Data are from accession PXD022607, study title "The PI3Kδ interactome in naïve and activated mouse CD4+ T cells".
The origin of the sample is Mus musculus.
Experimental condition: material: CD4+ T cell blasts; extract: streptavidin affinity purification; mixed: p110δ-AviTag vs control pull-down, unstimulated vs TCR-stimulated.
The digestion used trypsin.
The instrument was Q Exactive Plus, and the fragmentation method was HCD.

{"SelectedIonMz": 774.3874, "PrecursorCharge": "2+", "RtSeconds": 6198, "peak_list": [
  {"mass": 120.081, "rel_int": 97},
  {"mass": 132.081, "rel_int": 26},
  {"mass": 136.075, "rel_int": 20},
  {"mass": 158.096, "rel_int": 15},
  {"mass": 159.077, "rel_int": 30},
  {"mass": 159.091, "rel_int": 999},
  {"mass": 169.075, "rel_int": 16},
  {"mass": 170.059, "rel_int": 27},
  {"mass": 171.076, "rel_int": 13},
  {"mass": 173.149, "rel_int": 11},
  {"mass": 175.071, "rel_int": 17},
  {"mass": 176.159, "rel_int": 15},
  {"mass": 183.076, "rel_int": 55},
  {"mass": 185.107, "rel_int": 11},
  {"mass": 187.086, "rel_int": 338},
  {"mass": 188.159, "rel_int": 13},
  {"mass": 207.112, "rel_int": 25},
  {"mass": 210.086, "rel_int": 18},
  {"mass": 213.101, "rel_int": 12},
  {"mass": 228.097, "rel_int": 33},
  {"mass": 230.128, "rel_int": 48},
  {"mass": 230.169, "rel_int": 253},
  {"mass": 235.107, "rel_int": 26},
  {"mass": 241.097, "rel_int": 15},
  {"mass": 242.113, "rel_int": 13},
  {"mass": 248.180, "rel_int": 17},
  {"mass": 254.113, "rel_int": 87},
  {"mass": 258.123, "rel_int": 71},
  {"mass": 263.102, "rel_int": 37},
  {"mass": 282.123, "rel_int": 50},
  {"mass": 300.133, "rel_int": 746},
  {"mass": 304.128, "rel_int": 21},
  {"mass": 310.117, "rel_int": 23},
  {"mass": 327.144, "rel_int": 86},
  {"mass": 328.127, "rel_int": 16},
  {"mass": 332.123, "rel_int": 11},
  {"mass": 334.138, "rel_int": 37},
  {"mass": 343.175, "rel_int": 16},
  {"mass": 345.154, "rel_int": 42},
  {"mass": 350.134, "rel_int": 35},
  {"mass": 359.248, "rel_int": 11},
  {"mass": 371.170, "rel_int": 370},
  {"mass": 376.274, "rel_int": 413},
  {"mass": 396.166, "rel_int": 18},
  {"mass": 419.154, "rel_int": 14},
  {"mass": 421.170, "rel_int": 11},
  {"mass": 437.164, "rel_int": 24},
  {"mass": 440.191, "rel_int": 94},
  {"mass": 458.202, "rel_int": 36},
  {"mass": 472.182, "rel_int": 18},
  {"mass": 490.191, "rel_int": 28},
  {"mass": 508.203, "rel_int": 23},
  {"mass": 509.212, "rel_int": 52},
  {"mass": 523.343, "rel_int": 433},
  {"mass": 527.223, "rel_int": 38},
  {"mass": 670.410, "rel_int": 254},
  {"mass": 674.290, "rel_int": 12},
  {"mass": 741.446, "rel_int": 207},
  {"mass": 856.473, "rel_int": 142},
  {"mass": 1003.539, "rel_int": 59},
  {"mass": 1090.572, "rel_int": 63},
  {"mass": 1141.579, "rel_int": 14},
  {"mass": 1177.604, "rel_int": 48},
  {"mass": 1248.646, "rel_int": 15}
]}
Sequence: (ac)-AWASSFDAFFK(tmt), 99%
Modifications: acetylation on the N-terminus and a TMT 6/10/11-plex tag on K11 | Elemental formula: C73[13C]4H103N14[15N]O19 | Calculated monoisotopic mass: 1546.7659 Da | Precursor mass error: -3.7 ppm | Cleavages seen: 9 of 10 | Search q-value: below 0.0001 | Order taken from the database: A1-W2
What each peak is: y1 +K(tmt) = 376.274, y2 +F = 523.343, y3 +F = 670.410, y4 +A = 741.446, y5 +D = 856.473, y6 +F = 1003.539, y7 +S = 1090.572, y8 +S = 1177.604, y9 +A = 1248.646, b2 +(ac)-AW = 300.133, b3 +A = 371.170, b4 +S = 458.202, y1-NH3 = 359.248, b2-H2O = 282.123, b4-H2O = 440.191, b5-H2O = 527.223, b6-H2O = 674.290, a3 = 343.175, AS internal = 159.077, SS internal = 175.071, SF-CO internal = 207.112, WA-CO internal = 230.128, SF internal = 235.107, WA internal = 258.123, FD internal = 263.102, WAS-H2O internal = 327.144, SFD-H2O internal = 332.123, FDA internal = 334.138, WAS internal = 345.154, SFD internal = 350.134, SFDA internal = 421.170, SSFD internal = 437.164, imm F = 120.081, imm W = 159.091, cleaved tag = 230.169